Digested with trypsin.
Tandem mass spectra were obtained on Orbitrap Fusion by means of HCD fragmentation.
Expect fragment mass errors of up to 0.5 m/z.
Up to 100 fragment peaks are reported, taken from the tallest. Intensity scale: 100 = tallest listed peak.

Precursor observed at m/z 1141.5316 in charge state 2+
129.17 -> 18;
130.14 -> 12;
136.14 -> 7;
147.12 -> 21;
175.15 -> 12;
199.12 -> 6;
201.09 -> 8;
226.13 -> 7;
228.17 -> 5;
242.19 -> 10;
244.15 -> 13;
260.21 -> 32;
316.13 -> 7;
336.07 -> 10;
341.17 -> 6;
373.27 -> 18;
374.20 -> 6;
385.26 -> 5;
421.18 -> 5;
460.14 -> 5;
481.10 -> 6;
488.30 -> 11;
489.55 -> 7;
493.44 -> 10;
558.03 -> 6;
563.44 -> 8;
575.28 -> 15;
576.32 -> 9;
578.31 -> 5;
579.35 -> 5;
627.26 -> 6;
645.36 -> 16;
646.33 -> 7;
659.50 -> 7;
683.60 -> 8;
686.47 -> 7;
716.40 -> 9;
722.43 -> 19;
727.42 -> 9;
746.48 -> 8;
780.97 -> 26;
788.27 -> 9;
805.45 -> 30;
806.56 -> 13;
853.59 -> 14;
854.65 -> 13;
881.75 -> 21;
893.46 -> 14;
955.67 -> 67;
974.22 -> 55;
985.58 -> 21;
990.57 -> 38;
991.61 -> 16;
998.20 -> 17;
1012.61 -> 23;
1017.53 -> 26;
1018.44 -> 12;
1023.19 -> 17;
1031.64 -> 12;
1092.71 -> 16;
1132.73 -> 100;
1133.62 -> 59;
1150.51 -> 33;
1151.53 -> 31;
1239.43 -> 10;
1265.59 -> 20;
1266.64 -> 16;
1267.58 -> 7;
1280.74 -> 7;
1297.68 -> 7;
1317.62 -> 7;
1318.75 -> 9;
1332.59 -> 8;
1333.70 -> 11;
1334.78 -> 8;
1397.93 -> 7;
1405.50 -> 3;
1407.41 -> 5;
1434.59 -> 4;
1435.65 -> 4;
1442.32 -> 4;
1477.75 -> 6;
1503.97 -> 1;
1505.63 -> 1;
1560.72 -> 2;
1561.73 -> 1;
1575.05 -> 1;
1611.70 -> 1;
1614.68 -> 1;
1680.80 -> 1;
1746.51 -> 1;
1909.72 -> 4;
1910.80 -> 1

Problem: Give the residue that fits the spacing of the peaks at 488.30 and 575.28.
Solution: Measured gap 86.98 versus residue mass 87.03: a match to serine (S).

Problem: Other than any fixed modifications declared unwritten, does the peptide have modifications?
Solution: No, none to report.

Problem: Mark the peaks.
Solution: y1+ at 147.12, y2+ at 260.21, y3+ at 373.27, y4+ at 488.30, y5+ at 575.28, y6+ at 722.43, y10+ at 1150.51, y11+ at 1265.59, y13+ at 1477.75, y17++ at 974.22, y18++ at 1031.64, b3+ at 336.07, b5+ at 578.31, b7+ at 805.45, b9+ at 1017.53, b12+ at 1317.62, b12++ at 659.50, b13++ at 716.40, b14+ at 1560.72, b14++ at 780.97, b17+ at 1909.72, b17++ at 955.67, y1-H2O+ at 129.17, y2-H2O+ at 242.19, b7-NH3+ at 788.27, a4+ at 421.18, precursor-H2O++ at 1132.73, y3+ isotope at 374.20, b7+ isotope at 806.56, b9+ isotope at 1018.44, y11+ isotope at 1266.64, b14+ isotope at 1561.73, b17+ isotope at 1910.80

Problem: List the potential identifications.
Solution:
#1 YGDLEARPDDGQNEFSDIIK: secure

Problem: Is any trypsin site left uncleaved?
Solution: There are none.

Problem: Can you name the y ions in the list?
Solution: y1, y2, y3, y4, y5, y6, y10, y11, y13, y17 and y18.

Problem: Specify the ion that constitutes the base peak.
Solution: The peak at m/z 1132.73 is assigned to precursor-H2O++, which represents the whole peptide after loss of water.